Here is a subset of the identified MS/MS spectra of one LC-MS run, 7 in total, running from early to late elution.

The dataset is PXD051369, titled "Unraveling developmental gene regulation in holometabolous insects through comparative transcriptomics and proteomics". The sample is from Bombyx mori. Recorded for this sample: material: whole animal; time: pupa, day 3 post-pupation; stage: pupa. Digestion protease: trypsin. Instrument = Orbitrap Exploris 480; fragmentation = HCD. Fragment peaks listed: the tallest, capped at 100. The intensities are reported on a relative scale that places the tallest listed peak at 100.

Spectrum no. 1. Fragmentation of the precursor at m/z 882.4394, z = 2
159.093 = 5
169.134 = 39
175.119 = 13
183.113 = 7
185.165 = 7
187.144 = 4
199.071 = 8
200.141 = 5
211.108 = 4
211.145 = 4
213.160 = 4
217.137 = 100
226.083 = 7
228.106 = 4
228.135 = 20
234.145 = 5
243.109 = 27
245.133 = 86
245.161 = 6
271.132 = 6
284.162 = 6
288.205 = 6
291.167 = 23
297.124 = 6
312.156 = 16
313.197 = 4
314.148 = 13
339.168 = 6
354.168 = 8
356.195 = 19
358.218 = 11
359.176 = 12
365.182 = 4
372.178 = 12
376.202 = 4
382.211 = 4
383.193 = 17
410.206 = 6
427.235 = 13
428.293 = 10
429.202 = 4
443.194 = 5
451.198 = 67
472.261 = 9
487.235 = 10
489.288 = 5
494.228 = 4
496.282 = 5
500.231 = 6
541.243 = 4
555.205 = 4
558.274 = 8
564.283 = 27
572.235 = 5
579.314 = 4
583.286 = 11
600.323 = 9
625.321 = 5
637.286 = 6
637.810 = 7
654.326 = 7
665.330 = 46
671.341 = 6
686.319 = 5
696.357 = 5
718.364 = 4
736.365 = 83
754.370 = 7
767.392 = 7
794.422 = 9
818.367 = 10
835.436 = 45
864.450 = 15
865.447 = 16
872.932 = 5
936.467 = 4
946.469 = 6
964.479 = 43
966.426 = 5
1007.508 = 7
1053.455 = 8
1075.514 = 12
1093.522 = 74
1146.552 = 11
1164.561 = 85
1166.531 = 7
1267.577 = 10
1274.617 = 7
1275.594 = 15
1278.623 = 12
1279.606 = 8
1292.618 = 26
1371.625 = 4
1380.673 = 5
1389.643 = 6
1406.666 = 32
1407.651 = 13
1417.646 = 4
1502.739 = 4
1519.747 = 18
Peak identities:
234.145 y_2
291.167 y_3
451.198 y_4
564.283 y_5
665.330 y_6
736.365 y_7
835.436 y_8
964.479 y_9
1093.522 y_10
1164.561 y_11
1292.618 y_12
1406.666 y_13
1519.747 y_14
245.133 b_2
358.218 b_3
472.261 b_4
600.323 b_5
718.364 y_7-H2O
946.469 y_9-H2O
1075.514 y_10-H2O
1146.552 y_11-H2O
1274.617 y_12-H2O
1275.594 y_12-NH3
637.810 y_12-H2O(2+)
1389.643 y_13-NH3
583.286 b_5-NH3
654.326 b_6-NH3
217.137 a_2
200.141 internal-LN-CO
228.135 internal-LN
243.109 internal-NQ
314.148 internal-NQA
356.195 internal-LNQ
359.176 internal-MLN
429.202 internal-AEEV
487.235 internal-MLNQ
Proposed peptide: IMLNQAEEVATIC[Carbamidomethyl]GSK 0.99
Source protein: PCI domain-containing protein (101735320, A0A8R2G7Z2) | Location: 258-273 | Order not shown by the fragments: I1-M2, S15-K16

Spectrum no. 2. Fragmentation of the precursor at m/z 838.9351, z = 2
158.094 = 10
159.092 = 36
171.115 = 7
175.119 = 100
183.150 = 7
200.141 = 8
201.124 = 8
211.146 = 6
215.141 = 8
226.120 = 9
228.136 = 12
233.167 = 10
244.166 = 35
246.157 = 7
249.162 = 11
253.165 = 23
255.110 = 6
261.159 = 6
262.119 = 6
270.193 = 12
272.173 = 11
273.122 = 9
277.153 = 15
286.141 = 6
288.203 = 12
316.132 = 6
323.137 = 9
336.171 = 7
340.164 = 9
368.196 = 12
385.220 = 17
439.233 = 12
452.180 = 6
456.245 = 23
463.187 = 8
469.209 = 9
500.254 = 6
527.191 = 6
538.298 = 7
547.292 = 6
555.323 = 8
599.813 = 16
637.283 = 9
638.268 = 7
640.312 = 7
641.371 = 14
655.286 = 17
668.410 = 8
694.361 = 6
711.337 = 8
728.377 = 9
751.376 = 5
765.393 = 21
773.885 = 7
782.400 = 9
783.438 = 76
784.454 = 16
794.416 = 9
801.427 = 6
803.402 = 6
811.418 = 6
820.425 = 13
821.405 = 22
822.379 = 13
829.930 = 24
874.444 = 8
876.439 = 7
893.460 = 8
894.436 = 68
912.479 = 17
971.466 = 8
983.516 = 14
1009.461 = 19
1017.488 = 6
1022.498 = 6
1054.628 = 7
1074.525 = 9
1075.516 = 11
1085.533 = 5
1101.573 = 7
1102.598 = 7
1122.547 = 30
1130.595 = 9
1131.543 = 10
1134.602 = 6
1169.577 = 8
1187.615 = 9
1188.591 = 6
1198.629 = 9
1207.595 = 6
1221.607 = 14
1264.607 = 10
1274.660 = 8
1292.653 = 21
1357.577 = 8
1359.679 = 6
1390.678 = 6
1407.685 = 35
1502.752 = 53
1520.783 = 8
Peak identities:
175.119 y_1
547.292 y_5
694.361 y_6
765.393 y_7
894.436 y_8
1009.461 y_9
1122.547 y_10
1221.607 y_11
1292.653 y_12
1407.685 y_13
782.400 y_14(2+)
270.193 b_2
385.220 b_3
555.323 b_5
668.410 b_6
783.438 b_7
912.479 b_8
983.516 b_9
1130.595 b_10
1187.615 b_11
1274.660 b_12
1502.752 b_14
158.094 y_1-NH3
273.122 y_2-NH3
773.885 y_14-NH3(2+)
253.165 b_2-NH3
368.196 b_3-NH3
439.233 b_4-NH3
538.298 b_5-NH3
1102.598 a_10
829.930 precursor-H2O(2+)
171.115 internal-AV
201.124 internal-SI
286.141 internal-DAV
463.187 internal-DEAF
Proposed peptide: IRDAVIDEAFGSIDR 0.99
Order not shown by the fragments: I13-D14

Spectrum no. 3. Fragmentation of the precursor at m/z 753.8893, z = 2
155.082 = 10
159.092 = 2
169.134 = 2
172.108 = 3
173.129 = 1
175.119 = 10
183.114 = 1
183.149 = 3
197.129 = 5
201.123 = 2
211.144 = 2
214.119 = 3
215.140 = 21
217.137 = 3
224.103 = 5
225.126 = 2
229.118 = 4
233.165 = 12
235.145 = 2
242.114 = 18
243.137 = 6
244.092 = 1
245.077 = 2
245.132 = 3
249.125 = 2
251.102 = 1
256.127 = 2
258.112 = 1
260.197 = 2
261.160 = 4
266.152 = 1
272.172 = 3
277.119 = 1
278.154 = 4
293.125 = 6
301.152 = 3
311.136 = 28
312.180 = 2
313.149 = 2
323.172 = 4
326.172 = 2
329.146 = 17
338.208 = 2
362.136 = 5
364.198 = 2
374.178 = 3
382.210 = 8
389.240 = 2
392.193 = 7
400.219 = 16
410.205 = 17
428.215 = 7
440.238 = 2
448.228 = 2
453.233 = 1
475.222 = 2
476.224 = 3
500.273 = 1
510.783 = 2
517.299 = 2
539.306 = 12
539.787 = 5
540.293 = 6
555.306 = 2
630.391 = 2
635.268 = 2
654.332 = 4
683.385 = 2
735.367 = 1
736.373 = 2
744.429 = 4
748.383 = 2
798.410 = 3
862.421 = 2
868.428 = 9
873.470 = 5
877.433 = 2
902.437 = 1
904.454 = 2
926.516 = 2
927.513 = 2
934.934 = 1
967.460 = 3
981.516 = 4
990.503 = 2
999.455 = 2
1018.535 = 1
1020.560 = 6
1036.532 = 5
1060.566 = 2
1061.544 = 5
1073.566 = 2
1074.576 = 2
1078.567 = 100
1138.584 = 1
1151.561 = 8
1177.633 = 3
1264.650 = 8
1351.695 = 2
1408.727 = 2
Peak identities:
260.197 y_2
389.240 y_3
517.299 y_4
630.391 y_5
744.429 y_6
873.470 y_7
1036.532 y_8
1151.561 y_9
1264.650 y_10
243.137 b_2
500.273 y_4-NH3
364.198 y_6-NH3(2+)
1018.535 y_8-H2O
225.126 b_2-H2O
338.208 b_3-H2O
453.233 b_4-H2O
215.140 a_2
Proposed peptide: EILDYENLQELK 0.90
Source protein: unspecific monooxygenase (CYP332A1, B1AAB5) | Location: 347-358 | Order not shown by the fragments: E1-I2, L11-K12

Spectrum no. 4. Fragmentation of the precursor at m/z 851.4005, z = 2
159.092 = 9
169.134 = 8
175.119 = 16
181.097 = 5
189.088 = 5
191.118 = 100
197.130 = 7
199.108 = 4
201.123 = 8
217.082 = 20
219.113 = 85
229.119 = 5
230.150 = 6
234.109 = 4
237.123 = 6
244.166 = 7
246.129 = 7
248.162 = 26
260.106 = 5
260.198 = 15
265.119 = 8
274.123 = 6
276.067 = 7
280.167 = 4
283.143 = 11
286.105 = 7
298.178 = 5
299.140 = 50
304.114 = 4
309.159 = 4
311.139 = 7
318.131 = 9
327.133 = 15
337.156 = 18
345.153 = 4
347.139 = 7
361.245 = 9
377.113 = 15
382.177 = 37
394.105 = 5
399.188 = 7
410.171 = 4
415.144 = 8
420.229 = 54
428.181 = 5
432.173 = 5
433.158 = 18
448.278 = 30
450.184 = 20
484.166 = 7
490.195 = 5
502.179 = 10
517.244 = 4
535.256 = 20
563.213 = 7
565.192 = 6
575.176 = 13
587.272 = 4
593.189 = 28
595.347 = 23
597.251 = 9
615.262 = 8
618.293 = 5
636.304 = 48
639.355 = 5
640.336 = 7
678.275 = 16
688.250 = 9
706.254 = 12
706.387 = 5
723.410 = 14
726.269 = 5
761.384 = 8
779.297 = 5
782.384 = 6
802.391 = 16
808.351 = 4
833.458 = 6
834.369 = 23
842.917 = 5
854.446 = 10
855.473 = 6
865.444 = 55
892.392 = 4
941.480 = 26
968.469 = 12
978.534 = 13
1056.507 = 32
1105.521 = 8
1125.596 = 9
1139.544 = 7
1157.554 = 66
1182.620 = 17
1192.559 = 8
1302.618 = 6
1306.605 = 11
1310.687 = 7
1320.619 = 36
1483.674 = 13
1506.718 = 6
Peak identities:
248.162 y_2
361.245 y_3
448.278 y_4
595.347 y_5
723.410 y_6
854.446 y_7
941.480 y_8
1056.507 y_9
1157.554 y_10
1320.619 y_11
1483.674 y_12
219.113 b_2
382.177 b_3
230.150 y_2-H2O
1139.544 y_10-H2O
1302.618 y_11-H2O
191.118 a_2
286.105 internal-TDS-H2O
304.114 internal-TDS
347.139 internal-SMQ
410.171 internal-YYT-H2O
428.181 internal-YYT
Proposed peptide: AFYYTDSMQFSITK 0.99
Source protein: Regucalcin (101745878, A0A8R2APY2) | Location: 172-185 | Order not shown by the fragments: A1-F2, T13-K14
Likely also present: VPTVNSHWMESFIR/2 at m/z 851.92, with y_1 175.119, b_2 197.130, b_3 298.178, y_6 782.384, y_7 968.469, y_8 1105.521, y_9 1192.559, y_10 1306.605, y_12 1506.718

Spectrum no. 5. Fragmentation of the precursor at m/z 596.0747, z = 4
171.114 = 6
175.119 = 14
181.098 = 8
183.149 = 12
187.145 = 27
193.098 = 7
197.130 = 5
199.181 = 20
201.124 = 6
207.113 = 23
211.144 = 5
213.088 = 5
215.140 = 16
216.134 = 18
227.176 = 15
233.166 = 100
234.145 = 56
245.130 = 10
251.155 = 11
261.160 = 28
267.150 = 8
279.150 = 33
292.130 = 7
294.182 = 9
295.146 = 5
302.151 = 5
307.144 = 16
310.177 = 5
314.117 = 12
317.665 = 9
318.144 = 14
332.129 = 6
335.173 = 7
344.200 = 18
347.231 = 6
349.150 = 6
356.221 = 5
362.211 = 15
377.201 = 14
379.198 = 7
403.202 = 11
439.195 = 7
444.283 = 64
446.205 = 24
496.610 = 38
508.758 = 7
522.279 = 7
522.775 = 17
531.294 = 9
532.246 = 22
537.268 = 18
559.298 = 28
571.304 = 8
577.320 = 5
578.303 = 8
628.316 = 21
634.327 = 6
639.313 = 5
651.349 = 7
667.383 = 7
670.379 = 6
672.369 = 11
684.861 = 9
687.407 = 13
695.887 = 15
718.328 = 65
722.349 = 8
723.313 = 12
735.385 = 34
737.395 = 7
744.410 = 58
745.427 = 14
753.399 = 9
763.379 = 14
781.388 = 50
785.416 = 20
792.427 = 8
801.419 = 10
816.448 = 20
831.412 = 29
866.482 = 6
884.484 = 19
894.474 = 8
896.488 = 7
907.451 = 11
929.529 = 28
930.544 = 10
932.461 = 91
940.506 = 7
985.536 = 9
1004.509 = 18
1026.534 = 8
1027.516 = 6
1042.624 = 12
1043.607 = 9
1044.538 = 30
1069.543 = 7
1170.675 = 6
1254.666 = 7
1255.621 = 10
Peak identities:
234.145 y_2
347.231 y_3
444.283 y_4
687.407 y_6
344.200 y_6(2+)
816.448 y_7
929.529 y_8
1042.624 y_9
1170.675 y_10
667.383 y_11(2+)
695.887 y_12(2+)
744.410 y_13(2+)
496.610 y_13(3+)
216.134 b_2
379.198 b_3
537.268 b_5
634.327 b_6
317.665 b_6(2+)
781.388 b_7
894.474 b_8
670.379 y_6-NH3
577.320 y_10-NH3(2+)
181.098 b_3-H2O(2+)
763.379 b_7-H2O
753.399 a_7
866.482 a_8
302.151 internal-GPF
318.144 internal-PGY
349.150 internal-GYQ
356.221 internal-LLE
446.205 internal-PGYQ
672.369 internal-PGYQLL
Proposed peptide: SKYTGPFLPGYQLLEKDPISK 0.99
Source protein: 4-hydroxyphenylpyruvate dioxygenase (A0A8R2G765) | Location: 150-170 | Order not shown by the fragments: S1-K2, T4-G5, K16-D17, S20-K21
Likely also present: FITLWENNR/2 at m/z 596.81, with y_1 175.119, b_2 261.160, b_3 362.211, y_4 532.246, y_5 718.328, y_6 831.412, y_7 932.461

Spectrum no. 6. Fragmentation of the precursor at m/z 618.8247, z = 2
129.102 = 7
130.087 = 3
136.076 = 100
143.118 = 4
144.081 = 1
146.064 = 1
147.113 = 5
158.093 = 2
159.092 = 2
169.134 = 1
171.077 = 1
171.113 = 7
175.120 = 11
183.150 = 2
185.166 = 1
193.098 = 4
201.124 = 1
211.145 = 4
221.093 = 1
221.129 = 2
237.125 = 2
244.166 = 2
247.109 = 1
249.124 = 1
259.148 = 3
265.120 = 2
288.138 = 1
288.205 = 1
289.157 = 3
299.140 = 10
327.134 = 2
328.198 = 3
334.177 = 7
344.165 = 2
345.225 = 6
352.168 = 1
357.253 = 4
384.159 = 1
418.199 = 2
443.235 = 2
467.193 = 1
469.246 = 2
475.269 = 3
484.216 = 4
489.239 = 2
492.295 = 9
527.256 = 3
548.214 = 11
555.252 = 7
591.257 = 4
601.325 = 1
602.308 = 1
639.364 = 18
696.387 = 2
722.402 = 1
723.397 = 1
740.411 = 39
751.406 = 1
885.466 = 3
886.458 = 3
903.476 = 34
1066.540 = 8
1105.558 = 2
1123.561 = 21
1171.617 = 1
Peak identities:
175.120 y_1
288.205 y_2
345.225 y_3
492.295 y_4
639.364 y_5
740.411 y_6
903.476 y_7
1066.540 y_8
1123.561 y_9
171.113 b_2
334.177 b_3
158.093 y_1-NH3
328.198 y_3-NH3
475.269 y_4-NH3
722.402 y_6-H2O
885.466 y_7-H2O
443.235 y_7-H2O(2+)
1105.558 y_9-H2O
143.118 a_2
193.098 internal-GY-CO
221.093 internal-GY
221.129 internal-TF-CO
237.125 internal-YT-CO
247.109 internal-YT-H2O
249.124 internal-TF
265.120 internal-YT
299.140 internal-YY-CO
327.134 internal-YY
352.168 internal-FFG
384.159 internal-GYY
136.076 Imm-Y
Proposed peptide: LGYYTFFGIR 0.99
Source protein: Carboxylesterase (732947, Q1HQ05) | Location: 56-65 | Order not shown by the fragments: none

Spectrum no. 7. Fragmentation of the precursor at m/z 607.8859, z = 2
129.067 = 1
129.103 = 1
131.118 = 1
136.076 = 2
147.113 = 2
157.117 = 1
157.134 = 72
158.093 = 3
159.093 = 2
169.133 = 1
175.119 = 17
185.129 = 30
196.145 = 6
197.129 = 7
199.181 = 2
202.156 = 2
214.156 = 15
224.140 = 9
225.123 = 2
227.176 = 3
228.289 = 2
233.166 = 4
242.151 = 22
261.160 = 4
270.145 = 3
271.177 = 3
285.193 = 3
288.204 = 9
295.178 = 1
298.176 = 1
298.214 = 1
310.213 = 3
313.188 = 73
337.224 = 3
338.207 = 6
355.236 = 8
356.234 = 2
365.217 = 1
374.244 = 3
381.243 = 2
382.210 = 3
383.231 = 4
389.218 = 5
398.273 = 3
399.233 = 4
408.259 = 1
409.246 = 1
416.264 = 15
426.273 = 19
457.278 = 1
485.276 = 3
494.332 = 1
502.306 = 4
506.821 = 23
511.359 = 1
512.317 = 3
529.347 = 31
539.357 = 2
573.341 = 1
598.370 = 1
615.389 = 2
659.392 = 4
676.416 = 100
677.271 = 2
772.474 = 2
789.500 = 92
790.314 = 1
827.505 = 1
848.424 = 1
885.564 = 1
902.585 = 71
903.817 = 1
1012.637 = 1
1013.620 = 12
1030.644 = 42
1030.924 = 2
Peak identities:
175.119 y_1
288.204 y_2
416.264 y_3
529.347 y_4
676.416 y_5
789.500 y_6
902.585 y_7
1030.644 y_8
185.129 b_2
313.188 b_3
426.273 b_4
539.357 b_5
158.093 y_1-NH3
271.177 y_2-NH3
399.233 y_3-NH3
512.317 y_4-NH3
659.392 y_5-NH3
772.474 y_6-NH3
885.564 y_7-NH3
1013.620 y_8-NH3
295.178 b_3-H2O
408.259 b_4-H2O
409.246 b_4-NH3
157.134 a_2
285.193 a_3
511.359 a_5
199.181 internal-LI-CO
214.156 internal-LQ-CO
227.176 internal-LI
233.166 internal-IF-CO
242.151 internal-LQ
261.160 internal-IF
355.236 internal-LQL
374.244 internal-LIF
389.218 internal-FLQ
502.306 internal-QLIF
Proposed peptide: ALQLIFLQLR 0.99
Order not shown by the fragments: A1-L2